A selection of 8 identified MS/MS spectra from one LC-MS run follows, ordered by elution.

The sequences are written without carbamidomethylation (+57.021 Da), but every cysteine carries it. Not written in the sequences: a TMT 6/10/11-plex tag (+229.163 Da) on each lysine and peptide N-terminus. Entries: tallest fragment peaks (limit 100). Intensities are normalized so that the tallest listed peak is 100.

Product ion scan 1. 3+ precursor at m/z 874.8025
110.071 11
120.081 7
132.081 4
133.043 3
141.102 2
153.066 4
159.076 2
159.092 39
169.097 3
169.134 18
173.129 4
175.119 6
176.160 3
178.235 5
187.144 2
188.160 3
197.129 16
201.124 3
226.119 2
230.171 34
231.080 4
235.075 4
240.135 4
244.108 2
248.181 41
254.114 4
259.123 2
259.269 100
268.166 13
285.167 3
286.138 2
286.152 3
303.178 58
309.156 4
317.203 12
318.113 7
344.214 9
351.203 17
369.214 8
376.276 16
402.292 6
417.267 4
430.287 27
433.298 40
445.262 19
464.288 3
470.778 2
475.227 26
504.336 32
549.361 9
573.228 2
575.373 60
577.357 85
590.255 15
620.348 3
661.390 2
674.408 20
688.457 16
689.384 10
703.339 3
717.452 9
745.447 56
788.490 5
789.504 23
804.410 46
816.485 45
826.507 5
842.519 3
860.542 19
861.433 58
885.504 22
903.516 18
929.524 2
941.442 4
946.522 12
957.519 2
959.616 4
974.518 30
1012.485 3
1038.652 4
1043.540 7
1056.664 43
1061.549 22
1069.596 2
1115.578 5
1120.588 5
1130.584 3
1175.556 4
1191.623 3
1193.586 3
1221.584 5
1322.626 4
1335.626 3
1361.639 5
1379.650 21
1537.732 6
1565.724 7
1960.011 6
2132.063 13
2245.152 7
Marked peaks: 376.276 -> y1 +K; 433.298 -> y2 +G; 504.336 -> y3 +A; 575.373 -> y4 +A; 688.457 -> y5 +I; 789.504 -> y6 +T; 860.542 -> y7 +A; 959.616 -> y8 +V; 1056.664 -> y9 +P; 344.214 -> b1 +N; 445.262 -> b2 +T; 689.384 -> b4 +PF; 804.410 -> b5 +N[Deamidated]; 861.433 -> b6 +G; 974.518 -> b7 +I; 1061.549 -> b8 +S; 1221.584 -> b9 +C; 1322.626 -> b10 +T; 1379.650 -> b11 +G; 1565.724 -> b12 +W; 1038.652 -> y9-H2O; 1130.584 -> y20-H2O(2+); 1043.540 -> b8-H2O; 1361.639 -> b11-H2O; 417.267 -> a2; 661.390 -> a4; 946.522 -> a7; 1193.586 -> a9; 1537.732 -> a12; 268.166 -> PVA internal; 286.138 -> N[Deamidated]GI internal; 369.214 -> PVAT internal; 120.081 -> immonium F; 133.043 -> immonium C(cam); 159.092 -> immonium W; 230.171 -> intact tag
Candidates:
  NTPFN[Deamidated]GISCTGWPVATIAAGK isolated at M+1	90%
Share of listed intensity explained: 45%
Cleavages seen: 19 of 20

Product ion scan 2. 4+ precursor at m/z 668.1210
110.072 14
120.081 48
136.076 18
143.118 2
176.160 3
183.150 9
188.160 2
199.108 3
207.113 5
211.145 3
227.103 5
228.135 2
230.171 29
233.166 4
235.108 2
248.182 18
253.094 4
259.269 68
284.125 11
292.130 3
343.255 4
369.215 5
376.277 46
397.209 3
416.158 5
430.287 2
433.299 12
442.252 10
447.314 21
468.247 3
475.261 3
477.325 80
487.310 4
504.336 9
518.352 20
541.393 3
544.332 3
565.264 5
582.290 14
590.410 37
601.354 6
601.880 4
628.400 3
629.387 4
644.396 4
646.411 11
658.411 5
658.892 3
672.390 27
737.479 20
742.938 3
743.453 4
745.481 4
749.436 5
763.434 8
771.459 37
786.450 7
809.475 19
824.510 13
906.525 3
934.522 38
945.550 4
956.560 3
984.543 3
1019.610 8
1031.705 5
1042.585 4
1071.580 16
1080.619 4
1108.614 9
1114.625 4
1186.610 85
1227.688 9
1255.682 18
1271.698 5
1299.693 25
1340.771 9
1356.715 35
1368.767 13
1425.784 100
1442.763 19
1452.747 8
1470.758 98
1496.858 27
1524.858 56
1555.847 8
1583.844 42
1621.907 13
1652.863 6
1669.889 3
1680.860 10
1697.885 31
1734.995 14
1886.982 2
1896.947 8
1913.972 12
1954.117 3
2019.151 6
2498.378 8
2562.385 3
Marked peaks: 376.277 -> y1 +K; 477.325 -> y2 +T; 590.410 -> y3 +I; 737.479 -> y4 +F; 824.510 -> y5 +S; 343.255 -> b1 +L; 430.287 -> b2 +S; 487.310 -> b3 +G; 544.332 -> b4 +G; 601.354 -> b5 +G; 672.390 -> b6 +A; 771.459 -> b7 +V; 934.522 -> b8 +Y; 1071.580 -> b9 +H; 1186.610 -> b10 +D; 1299.693 -> b11 +L; 1356.715 -> b12 +G; 1470.758 -> b13 +N; 1583.844 -> b14 +L; 1697.885 -> b15 +N; 1452.747 -> b13-H2O; 1680.860 -> b15-NH3; 1913.972 -> b17-H2O; 644.396 -> a6; 906.525 -> a8; 1271.698 -> a11; 1442.763 -> a13; 1555.847 -> a14; 1669.889 -> a15; 207.113 -> FS-CO internal; 228.135 -> NL internal; 235.108 -> FS internal; 253.094 -> HD internal; 416.158 -> YHD internal; 110.072 -> immonium H; 120.081 -> immonium F; 136.076 -> immonium Y; 230.171 -> intact tag
Candidates:
  LSGGGAVYHDLGNLNFSFITK isolated at M+1	99%
Share of listed intensity explained: 56%
Cleavages seen: 20 of 20
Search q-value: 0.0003

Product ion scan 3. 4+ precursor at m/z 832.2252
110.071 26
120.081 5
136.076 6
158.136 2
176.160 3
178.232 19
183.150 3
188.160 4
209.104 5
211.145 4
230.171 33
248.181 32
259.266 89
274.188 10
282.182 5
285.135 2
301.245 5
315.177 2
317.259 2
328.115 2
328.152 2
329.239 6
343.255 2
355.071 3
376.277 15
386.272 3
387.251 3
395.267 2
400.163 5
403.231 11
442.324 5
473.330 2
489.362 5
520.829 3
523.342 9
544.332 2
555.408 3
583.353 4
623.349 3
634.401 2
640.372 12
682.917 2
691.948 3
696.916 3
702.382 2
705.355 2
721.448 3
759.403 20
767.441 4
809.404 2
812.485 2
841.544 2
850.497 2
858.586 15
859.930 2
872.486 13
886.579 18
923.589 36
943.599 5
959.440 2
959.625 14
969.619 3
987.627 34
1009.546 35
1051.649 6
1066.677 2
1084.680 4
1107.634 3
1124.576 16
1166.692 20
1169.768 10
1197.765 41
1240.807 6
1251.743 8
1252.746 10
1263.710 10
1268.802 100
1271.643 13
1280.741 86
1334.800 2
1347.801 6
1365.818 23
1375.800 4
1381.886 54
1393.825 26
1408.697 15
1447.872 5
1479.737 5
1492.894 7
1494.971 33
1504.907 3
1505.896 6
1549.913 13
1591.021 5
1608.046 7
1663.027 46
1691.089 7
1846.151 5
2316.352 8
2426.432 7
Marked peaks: 274.188 -> y2 +VR; 403.231 -> y3 +E; 702.382 -> y6 +ALD; 759.403 -> y7 +G; 872.486 -> y8 +I; 1009.546 -> y9 +H; 1124.576 -> y10 +D; 1271.643 -> y11 +F; 1408.697 -> y12 +H; 1479.737 -> y13 +A; 387.251 -> b3(2+) +EKG; 886.579 -> b4 +L; 987.627 -> b5 +T; 1084.680 -> b6 +P; 1197.765 -> b7 +L; 1268.802 -> b8 +A; 1381.886 -> b9 +I; 1494.971 -> b10 +L; 1608.046 -> b11 +L; 1846.151 -> b13 +TH; 923.589 -> b13(2+); 2316.352 -> b17; 969.619 -> b5-H2O; 1066.677 -> b6-H2O; 1591.021 -> b11-NH3; 1691.089 -> b12-H2O; 858.586 -> a4; 959.625 -> a5; 1169.768 -> a7; 1240.807 -> a8; 183.150 -> PL-CO internal; 209.104 -> HA internal; 211.145 -> PL internal; 282.182 -> PLA internal; 285.135 -> HF internal; 395.267 -> PLAI internal; 400.163 -> HFD internal; 110.071 -> immonium H; 120.081 -> immonium F; 230.171 -> intact tag
Candidates:
  EKGLTPLAILLTHAHFDHIGALDEVR isolated at M+1	99%
Share of listed intensity explained: 53%
Cleavages seen: 19 of 25
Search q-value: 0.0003

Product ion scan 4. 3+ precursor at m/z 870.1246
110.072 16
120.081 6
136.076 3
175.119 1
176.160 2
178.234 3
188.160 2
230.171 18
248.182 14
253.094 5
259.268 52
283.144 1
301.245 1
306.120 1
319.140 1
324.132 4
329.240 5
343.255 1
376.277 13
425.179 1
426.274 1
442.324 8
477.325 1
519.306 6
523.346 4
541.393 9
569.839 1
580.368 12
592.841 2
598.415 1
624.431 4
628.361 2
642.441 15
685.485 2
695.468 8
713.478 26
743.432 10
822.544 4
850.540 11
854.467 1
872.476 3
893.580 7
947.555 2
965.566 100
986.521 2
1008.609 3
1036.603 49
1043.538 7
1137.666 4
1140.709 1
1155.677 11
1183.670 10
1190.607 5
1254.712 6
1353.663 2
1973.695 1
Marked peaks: 376.277 -> y1 +K; 523.346 -> y2 +F; 580.368 -> y3 +G; 743.432 -> y4 +Y; 872.476 -> y5 +E; 986.521 -> y6 +N; 1043.538 -> y7 +G; 1190.607 -> y8 +F; 1353.663 -> y9 +Y; 329.240 -> b1 +V; 442.324 -> b2 +L; 541.393 -> b3 +V; 642.441 -> b4 +T; 713.478 -> b5 +A; 850.540 -> b6 +H; 965.566 -> b7 +D; 1036.603 -> b8 +A; 1183.670 -> b9 +F; 1254.712 -> b10 +A; 854.467 -> y5-H2O; 624.431 -> b4-H2O; 695.468 -> b5-H2O; 947.555 -> b7-H2O; 301.245 -> a1; 685.485 -> a5; 822.544 -> a6; 1008.609 -> a8; 1155.677 -> a9; 253.094 -> HD internal; 319.140 -> FGN internal; 324.132 -> AHD internal; 425.179 -> TAHD internal; 110.072 -> immonium H; 120.081 -> immonium F; 136.076 -> immonium Y; 230.171 -> intact tag
Candidates:
  VLVTAHDAFAYFGNEYGFK isolated at M+1	99%
Share of listed intensity explained: 79%
Cleavages seen: 18 of 18
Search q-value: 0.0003

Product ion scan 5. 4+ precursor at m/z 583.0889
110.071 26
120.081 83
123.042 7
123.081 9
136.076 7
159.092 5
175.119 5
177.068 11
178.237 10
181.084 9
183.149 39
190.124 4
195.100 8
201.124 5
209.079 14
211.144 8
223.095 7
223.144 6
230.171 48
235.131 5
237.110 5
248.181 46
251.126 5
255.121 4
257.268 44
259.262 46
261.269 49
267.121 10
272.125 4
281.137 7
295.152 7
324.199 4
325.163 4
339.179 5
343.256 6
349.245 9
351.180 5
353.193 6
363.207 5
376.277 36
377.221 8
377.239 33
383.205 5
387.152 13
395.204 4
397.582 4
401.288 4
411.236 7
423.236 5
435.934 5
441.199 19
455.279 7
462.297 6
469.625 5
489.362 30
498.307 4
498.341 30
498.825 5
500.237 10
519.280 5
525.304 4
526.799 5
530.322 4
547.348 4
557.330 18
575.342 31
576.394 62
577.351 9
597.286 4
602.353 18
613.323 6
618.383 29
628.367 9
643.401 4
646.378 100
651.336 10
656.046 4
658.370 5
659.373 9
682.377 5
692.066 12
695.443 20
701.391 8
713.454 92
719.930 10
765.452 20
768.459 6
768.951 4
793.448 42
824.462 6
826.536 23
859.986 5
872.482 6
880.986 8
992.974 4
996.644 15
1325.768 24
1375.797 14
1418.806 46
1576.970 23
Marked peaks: 376.277 -> y1 +K; 489.362 -> y2 +I; 576.394 -> y3 +S; 713.454 -> y4 +H; 826.536 -> y5 +I; 996.644 -> y7 +GL; 498.825 -> y7(2+); 1325.768 -> y10 +DDV; 719.930 -> y11(2+) +I; 768.459 -> y12(2+) +P; 377.239 -> b1 +F; 575.342 -> b3 +PT; 646.378 -> b4 +A; 793.448 -> b5 +F; 695.443 -> y4-H2O; 557.330 -> b3-H2O; 628.367 -> b4-H2O; 872.482 -> b6-H2O; 349.245 -> a1; 547.348 -> a3; 618.383 -> a4; 765.452 -> a5; 183.149 -> PI-CO internal; 201.124 -> SI internal; 211.144 -> PI internal; 272.125 -> DVG internal; 387.152 -> DDVG internal; 441.199 -> PIDD internal; 597.286 -> PIDDVG internal; 110.071 -> immonium H; 120.081 -> immonium F; 230.171 -> intact tag
Candidates:
  FPTAFPIDDVGLIHSIK isolated at M+1	99%
Share of listed intensity explained: 56%
Cleavages seen: 12 of 16
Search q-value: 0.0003

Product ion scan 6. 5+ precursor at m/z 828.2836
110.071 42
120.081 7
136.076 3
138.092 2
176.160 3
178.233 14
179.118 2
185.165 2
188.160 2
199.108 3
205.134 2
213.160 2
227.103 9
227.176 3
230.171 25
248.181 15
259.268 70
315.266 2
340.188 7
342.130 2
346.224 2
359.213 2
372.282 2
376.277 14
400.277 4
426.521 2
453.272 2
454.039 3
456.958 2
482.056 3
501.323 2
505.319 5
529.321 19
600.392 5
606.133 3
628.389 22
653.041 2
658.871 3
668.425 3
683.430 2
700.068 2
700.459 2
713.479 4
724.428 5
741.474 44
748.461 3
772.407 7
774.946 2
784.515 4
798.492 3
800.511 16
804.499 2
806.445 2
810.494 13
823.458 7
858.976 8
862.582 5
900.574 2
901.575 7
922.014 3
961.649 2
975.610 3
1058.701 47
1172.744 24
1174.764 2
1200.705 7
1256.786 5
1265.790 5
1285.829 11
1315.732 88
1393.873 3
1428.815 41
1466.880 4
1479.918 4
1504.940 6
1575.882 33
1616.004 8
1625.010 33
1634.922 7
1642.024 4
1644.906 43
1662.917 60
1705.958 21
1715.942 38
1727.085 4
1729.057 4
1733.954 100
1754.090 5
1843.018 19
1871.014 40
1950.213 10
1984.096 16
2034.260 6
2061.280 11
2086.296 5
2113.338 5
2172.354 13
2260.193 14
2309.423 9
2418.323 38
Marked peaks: 376.277 -> y1 +K; 505.319 -> y2 +E; 862.582 -> y3 +K; 961.649 -> y4 +V; 1058.701 -> y5 +P; 1172.744 -> y6 +N; 1285.829 -> y7 +L; 1625.010 -> y10 +PEL; 359.213 -> b1 +E; 529.321 -> b3 +LG; 772.407 -> b5 +QD; 1200.705 -> b7 +KA; 1315.732 -> b8 +D; 1428.815 -> b9 +I; 1575.882 -> b10 +F; 1662.917 -> b11 +S; 1733.954 -> b12 +A; 1871.014 -> b13 +H; 1984.096 -> b14 +L; 804.499 -> y10-NH3(2+); 1644.906 -> b11-H2O; 1715.942 -> b12-H2O; 501.323 -> a3; 1634.922 -> a11; 1705.958 -> a12; 1843.018 -> a13; 185.165 -> LV-CO internal; 199.108 -> PE-CO internal; 213.160 -> LV internal; 227.103 -> PE internal; 227.176 -> LL internal; 340.188 -> PEL internal; 342.130 -> DPE internal; 453.272 -> PELL internal; 683.430 -> PVKE internal; 110.071 -> immonium H; 120.081 -> immonium F; 230.171 -> intact tag
Candidates:
  ELGQDKADIFSAHLLVLSDPELLNPVKEK isolated at M+2	99%
Share of listed intensity explained: 63%
Cleavages seen: 19 of 28
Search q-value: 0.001

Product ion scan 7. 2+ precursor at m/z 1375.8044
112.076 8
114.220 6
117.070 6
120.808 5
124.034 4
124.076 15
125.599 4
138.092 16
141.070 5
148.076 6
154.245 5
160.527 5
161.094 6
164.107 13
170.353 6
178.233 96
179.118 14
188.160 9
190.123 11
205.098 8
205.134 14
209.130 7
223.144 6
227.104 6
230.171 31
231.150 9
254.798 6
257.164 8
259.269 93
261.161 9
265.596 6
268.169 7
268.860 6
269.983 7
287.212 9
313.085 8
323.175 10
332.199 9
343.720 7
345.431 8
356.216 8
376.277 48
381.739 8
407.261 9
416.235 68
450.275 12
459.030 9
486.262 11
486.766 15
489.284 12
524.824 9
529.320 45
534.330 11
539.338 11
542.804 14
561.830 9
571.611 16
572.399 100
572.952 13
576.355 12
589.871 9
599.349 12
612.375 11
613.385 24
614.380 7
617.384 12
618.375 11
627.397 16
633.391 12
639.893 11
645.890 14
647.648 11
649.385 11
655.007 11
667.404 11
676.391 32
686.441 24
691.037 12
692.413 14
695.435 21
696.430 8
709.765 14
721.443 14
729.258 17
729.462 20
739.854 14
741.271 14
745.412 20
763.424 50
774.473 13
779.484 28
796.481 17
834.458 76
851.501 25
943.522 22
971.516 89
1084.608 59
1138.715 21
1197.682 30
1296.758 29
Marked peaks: 376.277 -> y1 +K; 572.399 -> y3 +PV; 686.441 -> y4 +N; 1138.715 -> y8; 416.235 -> b2 +AD; 529.320 -> b3 +I; 676.391 -> b4 +F; 763.424 -> b5 +S; 834.458 -> b6 +A; 971.516 -> b7 +H; 1084.608 -> b8 +L; 1197.682 -> b9 +L; 1296.758 -> b10 +V; 745.412 -> b5-H2O; 943.522 -> a7; 356.216 -> ELL internal; 230.171 -> intact tag
Candidates:
  ADIFSAHLLVLSDPELLNPVK isolated at M+1	99%
Share of listed intensity explained: 41%
Cleavages seen: 13 of 20
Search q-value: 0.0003

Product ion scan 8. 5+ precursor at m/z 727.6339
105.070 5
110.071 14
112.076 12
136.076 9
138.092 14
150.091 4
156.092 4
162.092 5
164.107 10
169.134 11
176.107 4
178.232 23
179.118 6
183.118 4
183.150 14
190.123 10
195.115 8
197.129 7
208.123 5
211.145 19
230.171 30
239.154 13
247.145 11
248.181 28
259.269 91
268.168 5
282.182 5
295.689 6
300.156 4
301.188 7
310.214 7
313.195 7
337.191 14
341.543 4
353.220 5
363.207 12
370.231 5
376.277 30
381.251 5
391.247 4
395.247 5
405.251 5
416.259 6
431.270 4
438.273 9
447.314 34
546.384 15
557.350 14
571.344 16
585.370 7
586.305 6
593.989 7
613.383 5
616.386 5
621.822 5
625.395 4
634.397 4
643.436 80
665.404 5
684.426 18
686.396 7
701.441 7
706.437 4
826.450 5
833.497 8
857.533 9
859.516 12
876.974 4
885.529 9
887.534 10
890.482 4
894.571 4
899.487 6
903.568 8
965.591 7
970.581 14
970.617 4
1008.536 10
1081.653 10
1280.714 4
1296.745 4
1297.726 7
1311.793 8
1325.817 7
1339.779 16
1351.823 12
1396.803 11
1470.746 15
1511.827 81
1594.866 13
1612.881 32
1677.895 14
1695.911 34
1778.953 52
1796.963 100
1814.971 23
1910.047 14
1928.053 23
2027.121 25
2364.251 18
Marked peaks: 376.277 -> y1 +K; 447.314 -> y2 +A; 546.384 -> y3 +V; 643.436 -> y4 +P; 857.533 -> y6 +DV; 970.617 -> y7 +L; 1339.779 -> b9; 1396.803 -> b10 +G; 1511.827 -> b11 +D; 1612.881 -> b12 +T; 1814.971 -> b14 +TT; 1928.053 -> b15 +L; 2027.121 -> b16 +V; 1594.866 -> b12-H2O; 1695.911 -> b13-H2O; 1796.963 -> b14-H2O; 1910.047 -> b15-H2O; 169.134 -> VP-CO internal; 183.150 -> PL-CO internal; 197.129 -> VP internal; 211.145 -> PL internal; 268.168 -> PVA internal; 282.182 -> LAP internal; 300.156 -> ALD internal; 310.214 -> PLV internal; 381.251 -> VLAP internal; 110.071 -> immonium H; 230.171 -> intact tag
Candidates:
  VDKHSTGGVGDTTTLVLAPLVAALDVPVAK isolated at M+2	90%
Share of listed intensity explained: 48%
Cleavages seen: 13 of 29
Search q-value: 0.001

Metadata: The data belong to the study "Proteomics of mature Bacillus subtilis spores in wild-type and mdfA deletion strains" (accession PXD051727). This one is from Bacillus subtilis PY79. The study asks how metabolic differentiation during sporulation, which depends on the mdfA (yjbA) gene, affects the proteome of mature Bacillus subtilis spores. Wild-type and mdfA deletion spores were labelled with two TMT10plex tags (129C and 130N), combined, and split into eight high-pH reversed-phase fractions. Experimental condition: strain: PY79; material: mature spores; extract: high pH reversed-phase peptide fraction; fraction: 7. The digesting enzyme was trypsin. Mass spectrometer used: Orbitrap Fusion.